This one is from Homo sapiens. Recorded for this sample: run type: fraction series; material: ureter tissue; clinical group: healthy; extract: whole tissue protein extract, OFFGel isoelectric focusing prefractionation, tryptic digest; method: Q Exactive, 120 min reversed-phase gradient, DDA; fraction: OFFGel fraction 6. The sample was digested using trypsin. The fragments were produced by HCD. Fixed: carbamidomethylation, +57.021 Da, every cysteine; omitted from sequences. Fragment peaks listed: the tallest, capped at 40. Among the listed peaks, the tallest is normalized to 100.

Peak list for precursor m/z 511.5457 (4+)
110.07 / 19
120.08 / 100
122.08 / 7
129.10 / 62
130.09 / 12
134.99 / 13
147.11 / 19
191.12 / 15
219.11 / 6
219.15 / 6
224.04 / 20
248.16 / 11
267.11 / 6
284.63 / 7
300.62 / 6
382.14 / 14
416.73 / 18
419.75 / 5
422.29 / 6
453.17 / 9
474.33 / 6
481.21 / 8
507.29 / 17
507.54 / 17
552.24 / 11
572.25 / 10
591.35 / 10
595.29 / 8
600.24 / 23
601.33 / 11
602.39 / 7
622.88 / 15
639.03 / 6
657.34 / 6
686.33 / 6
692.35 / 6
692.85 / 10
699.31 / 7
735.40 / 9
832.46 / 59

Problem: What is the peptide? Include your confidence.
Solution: KGHFDTLSKGELKQLLTK
Confidence in the match: confident, 99%

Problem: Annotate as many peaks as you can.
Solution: imm H 110.07, imm F 120.08, y1-H2O 129.10, y1-NH3 130.09, y1 147.11, y2 248.16, b5-NH3++ 284.63, y7++ 422.29, y4 474.33, parent-NH3++++ 507.29, parent-NH3++++ M+1 507.54, y11++ 622.88, y17+++ 639.03, b6 686.33

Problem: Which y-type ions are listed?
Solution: y1, y2, y4, y7, y11 and y17.

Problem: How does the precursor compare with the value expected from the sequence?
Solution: Calculated m/z: 511.5454; error: +0.6 ppm.

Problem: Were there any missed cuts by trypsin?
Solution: 3 missed: after K1, K9 and K13.